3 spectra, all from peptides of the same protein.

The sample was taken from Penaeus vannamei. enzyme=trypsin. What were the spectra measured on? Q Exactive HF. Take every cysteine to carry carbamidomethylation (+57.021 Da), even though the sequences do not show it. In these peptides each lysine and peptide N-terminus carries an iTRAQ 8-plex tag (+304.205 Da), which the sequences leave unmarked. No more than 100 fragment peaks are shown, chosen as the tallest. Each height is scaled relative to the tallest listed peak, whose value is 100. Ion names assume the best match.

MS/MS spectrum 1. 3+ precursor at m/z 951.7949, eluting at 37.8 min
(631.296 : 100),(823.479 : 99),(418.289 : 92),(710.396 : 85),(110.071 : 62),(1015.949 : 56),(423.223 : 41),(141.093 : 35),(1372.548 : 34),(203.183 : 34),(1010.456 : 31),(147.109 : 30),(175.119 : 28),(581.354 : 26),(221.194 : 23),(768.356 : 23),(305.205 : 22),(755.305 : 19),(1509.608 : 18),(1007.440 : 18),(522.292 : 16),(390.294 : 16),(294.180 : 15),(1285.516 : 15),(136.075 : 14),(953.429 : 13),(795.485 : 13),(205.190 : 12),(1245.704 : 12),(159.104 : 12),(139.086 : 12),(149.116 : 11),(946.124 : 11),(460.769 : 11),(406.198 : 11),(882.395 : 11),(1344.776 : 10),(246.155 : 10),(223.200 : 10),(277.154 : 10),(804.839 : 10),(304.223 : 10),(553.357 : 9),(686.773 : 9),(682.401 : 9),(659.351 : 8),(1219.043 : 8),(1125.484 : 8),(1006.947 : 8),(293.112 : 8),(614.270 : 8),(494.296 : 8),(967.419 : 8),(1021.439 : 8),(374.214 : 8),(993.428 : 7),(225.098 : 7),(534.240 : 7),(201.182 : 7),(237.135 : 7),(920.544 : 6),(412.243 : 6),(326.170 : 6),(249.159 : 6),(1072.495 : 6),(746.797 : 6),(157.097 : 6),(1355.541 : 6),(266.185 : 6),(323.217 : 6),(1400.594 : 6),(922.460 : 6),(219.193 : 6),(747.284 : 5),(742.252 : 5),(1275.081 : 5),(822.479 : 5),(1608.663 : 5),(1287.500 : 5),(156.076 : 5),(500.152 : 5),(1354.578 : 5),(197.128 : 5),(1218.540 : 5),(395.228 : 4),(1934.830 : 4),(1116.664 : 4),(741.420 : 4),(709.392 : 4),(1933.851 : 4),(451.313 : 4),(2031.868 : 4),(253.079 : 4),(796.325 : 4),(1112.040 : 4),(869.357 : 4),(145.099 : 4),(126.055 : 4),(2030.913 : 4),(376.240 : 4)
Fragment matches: 175.119 is y1 +R | 246.155 is y2 +A | 374.214 is y3 +Q | 534.240 is y4 +C | 631.296 is y5 +P | 768.356 is y6 +H | 882.395 is y7 +N | 1010.456 is y8 +Q | 1125.484 is y9 +D | 1285.516 is y10 +C | 1372.548 is y11 +S | 686.773 is y11^2+ | 1509.608 is y12 +H | 755.305 is y12^2+ | 1608.663 is y13 +V | 804.839 is y13^2+ | 869.357 is y14^2+ +E | 1933.851 is y16 +PV | 967.419 is y16^2+ | 2030.913 is y17 +P | 1015.949 is y17^2+ | 1072.495 is y18^2+ +L | 1218.540 is y20^2+ +YE | 418.289 is b1 +L | 581.354 is b2 +Y | 710.396 is b3 +E | 823.479 is b4 +L | 920.544 is b5 +P | 1116.664 is b7 +PV | 1245.704 is b8 +E | 1344.776 is b9 +V | 741.420 is b10^2+ +H | 922.460 is b13^2+ +SCD | 1112.040 is b16^2+ +QNH | 614.270 is y5-NH3 | 993.428 is y8-NH3 | 1355.541 is y11-NH3 | 746.797 is y12-NH3^2+ | 796.325 is y13-NH3^2+ | 1006.947 is y17-H2O^2+ | 1007.440 is y17-NH3^2+ | 390.294 is a1 | 553.357 is a2 | 682.401 is a3 | 795.485 is a4 | 946.124 is parent-NH3^3+ | 197.128 is int. PV | 225.098 is int. HS | 237.135 is int. VH | 293.112 is int. YE | 294.180 is int. PPV | 326.170 is int. PVE | 406.198 is int. YEL | 423.223 is int. PPVE | 500.152 is int. HSCD | 522.292 is int. PPVEV | 659.351 is int. PPVEVH | 110.071 is immonium H | 136.075 is immonium Y | 1219.043 is y20^2+ isotope
Putative peptide: LYELPPVEVHSCDQNHPCQAR, 99%

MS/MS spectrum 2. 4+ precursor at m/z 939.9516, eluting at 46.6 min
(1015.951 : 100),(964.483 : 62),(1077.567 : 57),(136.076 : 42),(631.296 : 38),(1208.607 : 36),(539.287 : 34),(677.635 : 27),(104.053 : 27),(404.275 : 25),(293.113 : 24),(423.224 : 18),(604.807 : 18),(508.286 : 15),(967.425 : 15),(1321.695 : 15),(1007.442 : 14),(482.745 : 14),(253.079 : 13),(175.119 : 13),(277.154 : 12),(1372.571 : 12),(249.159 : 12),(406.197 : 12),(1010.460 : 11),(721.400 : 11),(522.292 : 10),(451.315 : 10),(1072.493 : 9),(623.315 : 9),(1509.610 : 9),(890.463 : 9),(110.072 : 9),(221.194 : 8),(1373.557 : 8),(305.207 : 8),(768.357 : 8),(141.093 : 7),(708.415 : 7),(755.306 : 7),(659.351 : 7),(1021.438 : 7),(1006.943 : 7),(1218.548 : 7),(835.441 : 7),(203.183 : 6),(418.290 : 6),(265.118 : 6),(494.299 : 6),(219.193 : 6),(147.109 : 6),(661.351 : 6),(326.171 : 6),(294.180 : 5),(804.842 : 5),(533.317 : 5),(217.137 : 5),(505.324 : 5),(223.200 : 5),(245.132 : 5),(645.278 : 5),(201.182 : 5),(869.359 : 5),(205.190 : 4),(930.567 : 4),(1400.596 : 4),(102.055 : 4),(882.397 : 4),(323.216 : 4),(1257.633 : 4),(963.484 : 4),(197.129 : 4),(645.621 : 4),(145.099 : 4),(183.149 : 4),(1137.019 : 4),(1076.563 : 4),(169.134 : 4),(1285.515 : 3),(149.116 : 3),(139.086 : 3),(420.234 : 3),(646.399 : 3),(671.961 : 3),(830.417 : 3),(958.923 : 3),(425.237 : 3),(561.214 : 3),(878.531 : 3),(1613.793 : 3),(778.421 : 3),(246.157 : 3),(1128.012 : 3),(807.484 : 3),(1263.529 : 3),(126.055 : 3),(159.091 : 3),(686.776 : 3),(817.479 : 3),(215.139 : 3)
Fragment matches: 175.119 is y1 +R | 246.157 is y2 +A | 631.296 is y5 +PCQ | 768.357 is y6 +H | 882.397 is y7 +N | 1010.460 is y8 +Q | 1285.515 is y10 +CD | 1372.571 is y11 +S | 686.776 is y11^2+ | 1509.610 is y12 +H | 755.306 is y12^2+ | 804.842 is y13^2+ +V | 869.359 is y14^2+ +E | 967.425 is y16^2+ +PV | 645.278 is y16^3+ | 1015.951 is y17^2+ +P | 677.635 is y17^3+ | 1072.493 is y18^2+ +L | 1137.019 is y19^2+ +E | 1218.548 is y20^2+ +Y | 404.275 is b1 +V | 505.324 is b2 +T | 721.400 is b4 +TD | 778.421 is b5 +G | 835.441 is b6 +G | 964.483 is b7 +E | 1077.567 is b8 +L | 1208.607 is b9 +M | 1321.695 is b10 +L | 1613.793 is b12 +YE | 958.923 is y16-NH3^2+ | 1006.943 is y17-H2O^2+ | 1007.442 is y17-NH3^2+ | 1128.012 is y19-H2O^2+ | 169.134 is int. PV-CO | 197.129 is int. PV | 217.137 is int. LM-CO | 245.132 is int. LM | 249.159 is int. LY-CO | 265.118 is int. YE-CO | 277.154 is int. LY | 293.113 is int. YE | 294.180 is int. PPV | 326.171 is int. PVE | 406.197 is int. LYE | 423.224 is int. PPVE | 425.237 is int. PVEV | 522.292 is int. PPVEV | 659.351 is int. PPVEVH | 102.055 is immonium E | 104.053 is immonium M | 110.072 is immonium H | 136.076 is immonium Y
Putative peptide: VTTDGGELMLYELPPVEVHSCDQNHPCQAR, 99%

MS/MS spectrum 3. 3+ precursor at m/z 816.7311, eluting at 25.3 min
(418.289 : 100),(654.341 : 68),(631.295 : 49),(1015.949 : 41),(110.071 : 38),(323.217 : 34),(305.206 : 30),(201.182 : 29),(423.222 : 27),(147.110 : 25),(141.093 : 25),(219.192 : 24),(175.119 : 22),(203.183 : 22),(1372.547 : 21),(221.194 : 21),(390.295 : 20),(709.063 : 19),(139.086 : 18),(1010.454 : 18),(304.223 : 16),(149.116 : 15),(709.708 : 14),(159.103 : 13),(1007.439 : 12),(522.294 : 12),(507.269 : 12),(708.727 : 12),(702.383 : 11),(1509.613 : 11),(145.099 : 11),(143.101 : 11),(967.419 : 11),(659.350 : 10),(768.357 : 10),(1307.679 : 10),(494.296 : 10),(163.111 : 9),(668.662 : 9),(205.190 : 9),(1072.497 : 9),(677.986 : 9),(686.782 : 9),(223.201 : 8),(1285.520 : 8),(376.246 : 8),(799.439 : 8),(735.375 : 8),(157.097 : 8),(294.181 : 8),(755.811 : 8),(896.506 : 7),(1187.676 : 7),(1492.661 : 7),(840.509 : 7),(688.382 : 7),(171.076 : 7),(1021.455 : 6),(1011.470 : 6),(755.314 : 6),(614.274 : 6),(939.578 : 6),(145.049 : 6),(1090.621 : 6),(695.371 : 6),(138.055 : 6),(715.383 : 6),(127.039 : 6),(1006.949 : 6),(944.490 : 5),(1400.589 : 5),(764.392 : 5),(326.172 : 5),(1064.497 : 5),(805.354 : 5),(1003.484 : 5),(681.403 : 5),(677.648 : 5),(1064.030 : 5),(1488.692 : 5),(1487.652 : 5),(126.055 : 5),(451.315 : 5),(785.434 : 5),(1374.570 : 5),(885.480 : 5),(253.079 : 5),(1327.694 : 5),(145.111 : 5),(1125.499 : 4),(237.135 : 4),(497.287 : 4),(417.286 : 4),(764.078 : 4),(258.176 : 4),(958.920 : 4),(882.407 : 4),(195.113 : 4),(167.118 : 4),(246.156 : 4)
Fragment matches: 175.119 is y1 +R | 246.156 is y2 +A | 631.295 is y5 +PCQ | 768.357 is y6 +H | 882.407 is y7 +N | 1010.454 is y8 +Q | 1125.499 is y9 +D | 1285.520 is y10 +C | 1372.547 is y11 +S | 686.782 is y11^2+ | 1509.613 is y12 +H | 755.314 is y12^2+ | 967.419 is y16^2+ | 1015.949 is y17^2+ +P | 418.289 is b1 +L | 840.509 is b5 | 939.578 is b6 +V | 614.274 is y5-NH3 | 958.920 is y16-NH3^2+ | 1006.949 is y17-H2O^2+ | 1007.439 is y17-NH3^2+ | 390.295 is a1 | 294.181 is int. PPV | 326.172 is int. PVE | 423.222 is int. PPVE | 522.294 is int. PPVEV | 659.350 is int. PPVEVH | 110.071 is immonium H | 755.811 is y12^2+ isotope
Putative peptide: LPPVEVHSCDQNHPCQAR, 99%

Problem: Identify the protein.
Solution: Uncharacterized protein (C7M84_005657, A0A423TH11).

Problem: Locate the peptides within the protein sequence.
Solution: VTTDGGELMLYELPPVEVHSCDQNHPCQAR (28-57), LYELPPVEVHSCDQNHPCQAR (37-57), LPPVEVHSCDQNHPCQAR (40-57).

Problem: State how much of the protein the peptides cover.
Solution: The peptides include 30 of the 139 residues of the protein (22%).